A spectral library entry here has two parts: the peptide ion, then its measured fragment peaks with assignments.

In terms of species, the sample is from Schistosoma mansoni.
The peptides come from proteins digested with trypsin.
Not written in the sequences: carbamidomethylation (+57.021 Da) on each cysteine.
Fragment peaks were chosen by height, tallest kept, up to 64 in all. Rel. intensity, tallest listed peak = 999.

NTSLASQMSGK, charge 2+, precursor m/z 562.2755
84.045 (112) imm. Q-NH3
84.081 (152) imm. K-NH3
86.097 (691) imm. L/I
87.056 (115) a1
88.040 (135)
88.992 (28)
101.071 (118) imm. Q
104.053 (25) imm. M
110.072 (95)
111.055 (37)
126.055 (31)
129.066 (138)
129.102 (224) y1-H2O
130.086 (80) y1-NH3
131.118 (36)
143.082 (278)
147.113 (129) y1
171.076 (301)
173.129 (125) internal-SL-CO
175.119 (87)
181.061 (39)
185.129 (25) internal-LA
187.144 (29)
188.103 (448) a2
198.087 (100) b2-H2O
199.072 (97) b2-NH3
199.638 (73)
201.123 (96) internal-SL
204.134 (123) y2
216.098 (632) b2
240.134 (26)
257.124 (24)
267.109 (176)
268.093 (63)
269.125 (52) internal-ASQ-H2O
272.161 (44) internal-SLA
284.160 (25)
285.119 (204) b3-H2O
286.103 (27) b3-NH3
287.135 (56) internal-ASQ
291.166 (354) y3
303.130 (34) b3
371.240 (45)
398.203 (70) b4-H2O
422.206 (336) y4
525.269 (31)
532.252 (31) y5-H2O
533.239 (103) y5-NH3
550.264 (144) y5
637.298 (685) y6
653.788 (25)
654.062 (35)
690.320 (95) y7-H2O
708.334 (999) y7
821.419 (462) y8
890.440 (71) y9-H2O
908.452 (833) y9
923.480 (49)
928.212 (37)
937.393 (33)
981.408 (33)
1010.511 (40)
1019.469 (36)
1115.160 (31)
Match confidence: almost certain

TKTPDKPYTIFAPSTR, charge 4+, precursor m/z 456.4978
127.087 (21)
129.102 (922)
130.065 (22)
130.086 (23)
136.076 (82) imm. Y
147.113 (23)
159.092 (51)
173.129 (148)
175.119 (214) y1
187.108 (132)
187.144 (30)
200.140 (27)
201.124 (53)
211.144 (22)
215.139 (28)
228.134 (56)
228.146 (30)
230.150 (210) b2
233.128 (25)
239.118 (24)
242.187 (33)
256.145 (71)
269.161 (25)
270.146 (67)
276.167 (65) y2
284.140 (29)
315.178 (59)
331.198 (81) b3
336.696 (23)
345.225 (66)
356.205 (85)
363.199 (265) y3
397.654 (72)
423.272 (32)
442.240 (37) y4-H2O
443.227 (28) y4-NH3
460.251 (911) y4
462.246 (34)
469.288 (24)
474.267 (91)
517.274 (28)
531.290 (79) y5
573.335 (24)
574.368 (56)
575.331 (44)
605.309 (25)
646.410 (36)
655.355 (24)
668.366 (20)
672.382 (999)
678.359 (37) y6
684.333 (33)
686.421 (27)
699.344 (33)
733.365 (29)
774.466 (46)
787.435 (28)
803.394 (37)
815.430 (21)
862.407 (83)
916.477 (51)
1032.541 (27) b9
1095.352 (25)
1590.598 (227)
Match confidence: almost certain

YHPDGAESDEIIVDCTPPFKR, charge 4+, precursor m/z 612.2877
169.132 (108)
175.119 (126) y1
185.056 (26)
185.165 (121)
193.097 (110)
197.103 (97)
197.129 (55)
199.181 (78)
213.160 (45)
215.139 (37)
227.175 (46)
245.077 (85)
263.139 (61)
271.151 (39)
284.103 (75)
286.103 (41)
301.130 (172) b2
303.215 (37) y2
306.182 (63)
311.172 (52)
332.110 (46) internal-ESD
341.146 (44) internal-PDGA
394.253 (67)
395.204 (55)
470.189 (64) internal-PDGAE
470.277 (24) internal-PPFK
497.246 (146)
542.272 (99)
547.334 (80) y4
627.361 (30) y5-NH3
632.315 (26)
639.287 (65)
641.265 (169) b6
644.387 (725) y5
645.289 (24)
654.235 (49)
656.315 (487)
660.312 (198)
672.247 (100)
677.337 (37)
729.332 (326)
745.435 (148) y6
755.381 (190)
770.310 (90) b7
792.346 (137)
801.289 (60)
820.341 (452)
835.411 (66)
852.437 (999)
889.452 (26)
890.455 (121)
905.468 (184) y7
955.409 (338)
961.492 (50)
972.368 (147) b9
983.403 (315)
1015.501 (67)
1020.492 (447) y8
1101.412 (254) b10
1119.559 (293) y9
1214.487 (45) b11
1232.645 (63) y10
1577.015 (189)
1892.763 (24)
Match confidence: almost certain